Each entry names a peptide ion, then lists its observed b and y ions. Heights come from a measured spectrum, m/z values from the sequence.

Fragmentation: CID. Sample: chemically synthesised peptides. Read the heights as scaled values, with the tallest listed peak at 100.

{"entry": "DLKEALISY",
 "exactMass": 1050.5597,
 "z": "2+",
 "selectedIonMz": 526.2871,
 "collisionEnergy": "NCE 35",
 "moz": [870.493, 823.456, 783.461, 695.361, 670.377, 566.318, 557.293, 495.281, 486.256, 435.750, 392.234, 382.197, 357.213, 269.113, 229.118, 182.081],
 "abundance": [29, 12, 100, 4, 28, 1, 12, 11, 2, 10, 2, 20, 2, 76, 4, 21],
 "annotation": ["b8", "y7", "b7", "y6", "b6", "y5", "b5", "y4", "b4", "b8(2+)", "b7(2+)", "y3", "b3", "y2", "b2", "y1"]}

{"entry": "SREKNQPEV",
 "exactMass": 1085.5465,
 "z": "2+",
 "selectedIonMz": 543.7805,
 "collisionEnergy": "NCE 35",
 "moz": [843.421, 743.379, 615.321, 586.283, 501.278, 500.265, 485.241, 472.240, 420.720, 373.183, 344.182, 308.164, 247.129, 244.140],
 "abundance": [2, 100, 15, 3, 18, 5, 80, 2, 27, 9, 45, 2, 1, 5],
 "annotation": ["y7", "b6", "b5", "y5", "b4", "y8(2+)", "b8(2+)", "y4", "b7(2+)", "b3", "y3", "b5(2+)", "y2", "b2"]}

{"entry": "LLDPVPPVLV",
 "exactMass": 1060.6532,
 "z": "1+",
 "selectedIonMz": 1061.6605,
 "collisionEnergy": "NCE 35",
 "moz": [944.582, 835.492, 831.497, 720.465, 635.376, 538.324, 524.344, 427.292],
 "abundance": [36, 14, 27, 13, 11, 2, 100, 2],
 "annotation": ["b9", "y8", "b8", "y7", "b6", "b5", "y5", "y4"]}

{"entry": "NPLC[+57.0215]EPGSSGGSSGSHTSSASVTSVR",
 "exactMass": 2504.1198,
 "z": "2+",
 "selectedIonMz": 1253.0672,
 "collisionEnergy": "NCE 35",
 "moz": [1944.799, 1891.874, 1857.767, 1794.821, 1786.730, 1737.800, 1699.698, 1650.768, 1612.666, 1563.736, 1511.618, 1506.714, 1449.693, 1374.559, 1362.661, 1287.527, 1275.629, 1230.505, 1218.607, 1196.046, 1166.011, 1147.519, 1143.474, 1131.575, 1116.477, 1090.977, 1072.961, 1056.442, 1010.962, 999.420, 994.516, 946.441, 942.399, 929.387, 897.914, 893.469, 869.404, 855.367, 806.437, 768.334, 719.405, 711.313, 648.367, 614.260, 561.336, 485.218, 462.267, 361.219],
 "abundance": [2, 95, 10, 7, 4, 9, 5, 20, 13, 29, 16, 11, 12, 6, 18, 2, 18, 5, 11, 74, 2, 76, 5, 26, 2, 82, 10, 3, 11, 4, 46, 100, 7, 3, 1, 36, 3, 4, 17, 3, 11, 2, 20, 17, 7, 4, 13, 2],
 "annotation": ["b21", "y21", "b20", "y20", "b19", "y19", "b18", "y18", "b17", "y17", "b16", "y16", "y15", "b15", "y14", "b14", "y13", "b13", "y12", "y25(2+)", "b25(2+)", "y24(2+)", "b12", "y11", "b24(2+)", "y23(2+)", "b23(2+)", "b11", "y22(2+)", "b10", "y10", "y21(2+)", "b9", "b20(2+)", "y20(2+)", "y9", "y19(2+)", "b8", "y8", "b7", "y7", "b6", "y6", "b5", "y5", "b4", "y4", "y3"]}

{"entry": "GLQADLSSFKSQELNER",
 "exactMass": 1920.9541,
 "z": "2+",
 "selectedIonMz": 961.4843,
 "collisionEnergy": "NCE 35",
 "moz": [1747.850, 1623.797, 1618.807, 1552.760, 1504.764, 1437.733, 1391.680, 1324.649, 1262.638, 1237.617, 1150.585, 1134.579, 1047.547, 1003.517, 932.974, 919.452, 876.432, 875.422, 874.429, 812.402, 788.390, 776.884, 772.384, 719.370, 685.352, 662.828, 660.331, 619.312, 598.320, 575.796, 531.289, 502.262, 485.235, 418.204, 370.208, 304.162, 299.171],
 "abundance": [5, 11, 2, 15, 4, 27, 9, 70, 6, 54, 41, 8, 3, 52, 3, 7, 42, 100, 1, 18, 18, 12, 3, 40, 5, 4, 15, 2, 7, 2, 18, 2, 4, 7, 3, 2, 3],
 "annotation": ["b16", "y14", "b15", "y13", "b14", "y12", "b13", "y11", "b12", "y10", "y9", "b11", "b10", "y8", "y16(2+)", "b9", "y15(2+)", "y7", "b16(2+)", "y14(2+)", "y6", "y13(2+)", "b8", "y12(2+)", "b7", "y11(2+)", "y5", "y10(2+)", "b6", "y9(2+)", "y4", "y8(2+)", "b5", "y3", "b4", "y2", "b3"]}

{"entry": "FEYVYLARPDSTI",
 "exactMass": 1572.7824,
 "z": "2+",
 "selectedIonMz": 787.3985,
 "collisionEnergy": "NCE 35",
 "moz": [1341.647, 1297.679, 1254.615, 1134.615, 1042.536, 1035.547, 886.435, 872.484, 815.397, 759.400, 721.851, 702.313, 688.362, 671.327, 649.343, 539.250, 532.261, 440.182, 277.118],
 "abundance": [3, 6, 2, 6, 100, 35, 20, 18, 10, 29, 10, 7, 41, 2, 3, 9, 62, 11, 5],
 "annotation": ["b11", "y11", "b10", "y10", "b8", "y9", "b7", "y8", "b6", "y7", "b12(2+)", "b5", "y6", "b11(2+)", "y11(2+)", "b4", "y5", "b3", "b2"]}

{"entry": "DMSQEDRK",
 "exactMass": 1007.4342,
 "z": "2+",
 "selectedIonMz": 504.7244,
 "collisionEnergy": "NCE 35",
 "moz": [862.336, 762.374, 706.235, 675.342, 591.208, 547.283, 462.165, 447.211, 431.672, 418.241, 381.691, 338.175, 334.107, 303.214, 247.075, 147.113],
 "abundance": [18, 31, 12, 14, 5, 13, 5, 100, 3, 12, 48, 2, 3, 36, 8, 2],
 "annotation": ["b7", "y6", "b6", "y5", "b5", "y4", "b4", "y7(2+)", "b7(2+)", "y3", "y6(2+)", "y5(2+)", "b3", "y2", "b2", "y1"]}

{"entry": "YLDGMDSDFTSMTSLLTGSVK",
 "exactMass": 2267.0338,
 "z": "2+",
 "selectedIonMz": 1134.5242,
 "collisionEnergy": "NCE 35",
 "moz": [1991.894, 1935.835, 1878.814, 1876.867, 1819.845, 1777.766, 1688.805, 1664.682, 1573.778, 1551.598, 1486.746, 1464.566, 1371.719, 1363.518, 1232.478, 1224.650, 1145.446, 1123.603, 1052.992, 1044.398, 1036.571, 996.450, 938.937, 910.426, 905.530, 897.329, 844.906, 804.483, 787.393, 782.303, 743.877, 717.451, 695.271, 686.363, 604.366, 580.244, 562.305, 491.282, 449.203, 392.182, 390.235, 333.213],
 "abundance": [5, 1, 8, 9, 8, 9, 56, 9, 56, 3, 39, 11, 72, 12, 12, 100, 6, 80, 15, 27, 51, 20, 4, 31, 82, 32, 4, 59, 2, 10, 2, 24, 18, 2, 40, 7, 2, 33, 4, 6, 14, 1],
 "annotation": ["y19", "b18", "b17", "y18", "y17", "b16", "y16", "b15", "y15", "b14", "y14", "b13", "y13", "b12", "b11", "y12", "b10", "y11", "y20(2+)", "b9", "y10", "y19(2+)", "y18(2+)", "y17(2+)", "y9", "b8", "y16(2+)", "y8", "y15(2+)", "b7", "y14(2+)", "y7", "b6", "y13(2+)", "y6", "b5", "y11(2+)", "y5", "b4", "b3", "y4", "y3"]}

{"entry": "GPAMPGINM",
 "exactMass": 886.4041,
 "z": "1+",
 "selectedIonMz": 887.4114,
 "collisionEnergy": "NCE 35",
 "moz": [738.360, 662.300, 624.317, 531.260, 511.233, 454.212],
 "abundance": [7, 21, 21, 100, 4, 2],
 "annotation": ["b8", "y6", "b7", "y5", "b6", "b5"]}

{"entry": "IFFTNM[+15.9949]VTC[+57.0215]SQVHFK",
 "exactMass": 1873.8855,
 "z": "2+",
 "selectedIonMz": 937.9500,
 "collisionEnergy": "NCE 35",
 "moz": [1728.787, 1614.740, 1581.719, 1467.672, 1444.660, 1366.624, 1345.592, 1252.581, 1217.533, 1130.501, 1105.546, 1006.477, 970.470, 881.408, 869.423, 864.897, 807.874, 791.363, 770.354, 745.399, 734.340, 683.816, 658.367, 623.319, 553.277, 530.309, 509.276, 431.240, 408.228, 294.181],
 "abundance": [3, 7, 19, 15, 13, 23, 31, 15, 4, 3, 27, 85, 5, 15, 12, 15, 59, 9, 11, 23, 23, 5, 12, 7, 3, 100, 3, 25, 3, 7],
 "annotation": ["b14", "y13", "b13", "y12", "b12", "y11", "b11", "y10", "b10", "b9", "y9", "y8", "b8", "y14(2+)", "b7", "b14(2+)", "y13(2+)", "b13(2+)", "b6", "y6", "y12(2+)", "y11(2+)", "y5", "b5", "y9(2+)", "y4", "b4", "y3", "b3", "y2"]}

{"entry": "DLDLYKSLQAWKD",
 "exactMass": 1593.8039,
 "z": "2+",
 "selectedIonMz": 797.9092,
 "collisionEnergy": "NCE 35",
 "moz": [1366.700, 1333.679, 1251.673, 1147.599, 1138.589, 1076.562, 975.526, 948.504, 847.431, 835.420, 760.399, 748.388, 740.396, 731.390, 683.854, 667.343, 647.315, 626.340, 620.293, 574.303, 569.798, 538.785, 519.256, 488.267, 457.229, 448.219, 424.219, 380.703, 344.145, 262.140, 229.118],
 "abundance": [6, 65, 6, 47, 42, 24, 60, 16, 53, 10, 29, 13, 100, 11, 45, 13, 21, 48, 23, 6, 11, 5, 21, 3, 18, 18, 2, 3, 37, 16, 2],
 "annotation": ["y11", "b11", "y10", "b10", "y9", "b9", "y8", "b8", "y7", "b7", "y6", "b6", "y12(2+)", "b12(2+)", "y11(2+)", "b11(2+)", "y5", "y10(2+)", "b5", "b10(2+)", "y9(2+)", "b9(2+)", "y4", "y8(2+)", "b4", "y3", "y7(2+)", "y6(2+)", "b3", "y2", "b2"]}

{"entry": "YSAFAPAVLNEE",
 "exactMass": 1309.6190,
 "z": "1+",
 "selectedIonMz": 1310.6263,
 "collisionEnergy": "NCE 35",
 "moz": [1163.573, 1147.563, 1060.531, 1034.531, 989.494, 920.488, 842.425, 807.404, 771.388, 708.335, 637.298, 603.298, 540.245, 504.230],
 "abundance": [40, 1, 6, 13, 10, 18, 30, 24, 100, 5, 2, 3, 2, 2],
 "annotation": ["b11", "y11", "y10", "b10", "y9", "b9", "y8", "b8", "y7", "b7", "b6", "y5", "b5", "y4"]}

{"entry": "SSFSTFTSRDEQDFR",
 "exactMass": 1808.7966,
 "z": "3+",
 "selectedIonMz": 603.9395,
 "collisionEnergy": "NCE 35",
 "moz": [861.890, 818.350, 809.342, 744.815, 701.323, 694.315, 687.302, 657.288, 650.799, 623.273, 577.265, 565.273, 558.751, 526.741, 510.219, 501.238, 483.225, 437.214, 409.172, 322.140, 175.071],
 "abundance": [8, 100, 22, 86, 30, 4, 3, 4, 31, 3, 21, 5, 1, 14, 3, 3, 10, 3, 5, 27, 3],
 "annotation": ["y14(2+)", "b14(2+)", "y6", "b13(2+)", "y11(2+)", "y5", "b12(2+)", "b6", "y10(2+)", "b11(2+)", "y9(2+)", "y4", "b10(2+)", "y8(2+)", "b5", "b9(2+)", "y7(2+)", "y3", "b4", "b3", "b2"]}